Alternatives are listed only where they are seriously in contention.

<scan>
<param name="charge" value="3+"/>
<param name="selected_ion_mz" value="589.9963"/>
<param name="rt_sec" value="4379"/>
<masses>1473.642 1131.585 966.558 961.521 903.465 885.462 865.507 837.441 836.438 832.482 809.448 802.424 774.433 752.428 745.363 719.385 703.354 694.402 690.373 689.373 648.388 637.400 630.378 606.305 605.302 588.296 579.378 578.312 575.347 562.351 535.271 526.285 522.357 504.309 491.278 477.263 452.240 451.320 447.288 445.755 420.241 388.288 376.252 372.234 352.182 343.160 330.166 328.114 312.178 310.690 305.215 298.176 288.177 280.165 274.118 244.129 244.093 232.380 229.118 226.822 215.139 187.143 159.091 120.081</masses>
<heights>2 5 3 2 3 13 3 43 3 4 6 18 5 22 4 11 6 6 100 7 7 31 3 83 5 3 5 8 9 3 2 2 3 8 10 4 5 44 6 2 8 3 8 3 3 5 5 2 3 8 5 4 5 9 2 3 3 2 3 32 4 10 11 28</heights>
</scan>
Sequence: (tmtpro)-DGEPVTLDWK(tmtpro)
Reliability: 0.99
Other possibilities: none found
Error: -1.7 ppm
Bond coverage: 9 of 9
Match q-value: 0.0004
Order taken from the database: none
Fragment matches:
159.09	Imm-W
187.14	int TL-CO
215.14	int TL
229.12	int LD
280.17	int PVT-H2O
298.18	int PVT
305.22	tag ion
310.69	y_2-NH3++
330.17	int TLD
420.24	b_1+
451.32	y_1+
477.26	b_2+
526.29	int PVTLD
578.31	a_3+
588.30	b_3-H2O+
606.31	b_3+
637.40	y_2+
703.35	b_4+
752.43	y_3+
774.43	a_5+
802.42	b_5+
865.51	y_4+
885.46	b_6-H2O+
966.56	y_5+
1131.59	b_8+

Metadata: Proteolytic enzyme: trypsin. The instrument used was Orbitrap Fusion Lumos.